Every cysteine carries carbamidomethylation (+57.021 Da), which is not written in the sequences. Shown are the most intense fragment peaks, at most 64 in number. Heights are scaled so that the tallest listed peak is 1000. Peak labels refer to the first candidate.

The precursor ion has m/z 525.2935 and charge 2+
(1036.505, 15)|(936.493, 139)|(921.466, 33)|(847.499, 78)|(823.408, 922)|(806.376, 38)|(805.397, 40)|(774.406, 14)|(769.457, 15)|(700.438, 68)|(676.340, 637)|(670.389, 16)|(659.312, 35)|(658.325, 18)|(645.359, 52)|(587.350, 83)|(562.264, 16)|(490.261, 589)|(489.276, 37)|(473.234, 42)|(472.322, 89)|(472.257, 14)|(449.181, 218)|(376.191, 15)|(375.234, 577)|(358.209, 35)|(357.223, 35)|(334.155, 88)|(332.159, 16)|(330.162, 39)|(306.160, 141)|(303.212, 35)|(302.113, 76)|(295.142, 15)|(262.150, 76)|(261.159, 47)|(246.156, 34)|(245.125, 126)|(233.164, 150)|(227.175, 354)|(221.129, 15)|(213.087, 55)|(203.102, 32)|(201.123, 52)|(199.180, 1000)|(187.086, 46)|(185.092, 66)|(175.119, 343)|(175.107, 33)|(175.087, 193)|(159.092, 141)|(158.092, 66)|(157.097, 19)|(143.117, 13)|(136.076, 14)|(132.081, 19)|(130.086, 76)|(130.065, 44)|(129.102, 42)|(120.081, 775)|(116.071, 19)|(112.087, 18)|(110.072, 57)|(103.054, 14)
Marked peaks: 112.09 Imm-R-NH3; 120.08 Imm-F; 158.09 y1-NH3; 159.09 Imm-W; 175.12 y1; 199.18 a2; 201.12 IS internal; 227.18 b2; 233.16 LF-CO internal; 245.13 y2-NH3; 261.16 LF internal; 262.15 y2; 302.11 WD internal; 306.16 FW-CO internal; 330.16 y5-NH3++; 334.16 FW internal; 357.22 y3-H2O; 358.21 y3-NH3; 375.23 y3; 449.18 FWD internal; 473.23 y4-NH3; 490.26 y4; 562.26 LFWD internal; 658.33 y5-H2O; 659.31 y5-NH3; 676.34 y5; 805.40 y6-H2O; 806.38 y6-NH3; 823.41 y6; 936.49 y7
Best hit: LLFWDISR
ID confidence: confident
PTMs: none | Calculated mass: 1048.5706 Da | Error: +1.8 ppm | Bonds covered: 7 of 7 | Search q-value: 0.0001 | Protein: Histone acetyltransferase type B subunit 2 (hat-2, Q7S7N3) | Residues: 357-364 | Protein's organism: Neurospora crassa | Measured neutral mass: 1048.572 Da | Stretches of unproven order: none

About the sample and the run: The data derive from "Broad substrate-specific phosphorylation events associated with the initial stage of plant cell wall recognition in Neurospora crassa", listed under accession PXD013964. The sample originates from Neurospora crassa. The sample: strain: FGSC 2489; genotype: wild type; medium: Vogel's salts, pre-grown on 2% sucrose; treatment: glucomannodextrins; dose: 2 mM; time: 2 minute. The proteins underwent trypsin digestion. The experiment used Q Exactive as its mass spectrometer.